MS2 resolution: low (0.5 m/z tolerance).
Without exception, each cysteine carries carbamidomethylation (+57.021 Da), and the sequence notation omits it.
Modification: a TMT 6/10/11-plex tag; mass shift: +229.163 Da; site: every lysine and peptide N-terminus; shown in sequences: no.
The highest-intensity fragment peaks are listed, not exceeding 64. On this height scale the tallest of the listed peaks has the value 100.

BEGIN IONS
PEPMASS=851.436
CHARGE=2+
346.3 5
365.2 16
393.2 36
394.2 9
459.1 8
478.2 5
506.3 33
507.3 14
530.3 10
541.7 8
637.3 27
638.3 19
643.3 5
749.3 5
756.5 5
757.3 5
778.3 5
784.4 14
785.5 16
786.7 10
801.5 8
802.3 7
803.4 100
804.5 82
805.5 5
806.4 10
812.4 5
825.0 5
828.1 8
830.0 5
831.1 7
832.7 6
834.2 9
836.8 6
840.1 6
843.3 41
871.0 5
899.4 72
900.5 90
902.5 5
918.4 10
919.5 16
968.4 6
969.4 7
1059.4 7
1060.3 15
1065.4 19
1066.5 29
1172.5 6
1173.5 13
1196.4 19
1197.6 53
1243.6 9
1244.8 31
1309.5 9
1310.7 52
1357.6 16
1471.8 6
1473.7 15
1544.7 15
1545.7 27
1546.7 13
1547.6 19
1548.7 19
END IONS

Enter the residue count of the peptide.
It contains 12 residues.

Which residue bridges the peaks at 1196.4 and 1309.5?
Spacing 113.1 -> leucine or isoleucine (L/I), residue mass 113.1.

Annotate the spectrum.
y3 +NGR at 346.3, y4 +I at 459.1, y5 +A at 530.3, y6 +L at 643.3, y7 +C at 803.4, y8 +D at 918.4, y9 +F at 1065.4, y10 +M at 1196.4, y11 +L at 1309.5, b1 +Y at 393.2, b2 +L at 506.3, b3 +M at 637.3, b4 +F at 784.4, b5 +D at 899.4, b6 +C at 1059.4, b7 +L at 1172.5, b8 +A at 1243.6, a1 at 365.2, a2 at 478.2, a4 at 756.5, parent-NH3^2 at 843.3, b1+i at 394.2, b2+i at 507.3

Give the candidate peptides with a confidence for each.
YLMFDCLAINGR, 0.99

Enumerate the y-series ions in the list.
y3, y4, y5, y6, y7, y8, y9, y10 and y11.

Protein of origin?
mRNA-capping enzyme subunit alpha (CEG1, Q01159), residues 148 to 159.

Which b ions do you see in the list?
b1, b2, b3, b4, b5, b6, b7 and b8.

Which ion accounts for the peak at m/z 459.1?
The peak at m/z 459.1 is y4: the last 4 residues (INGR), charge 1+.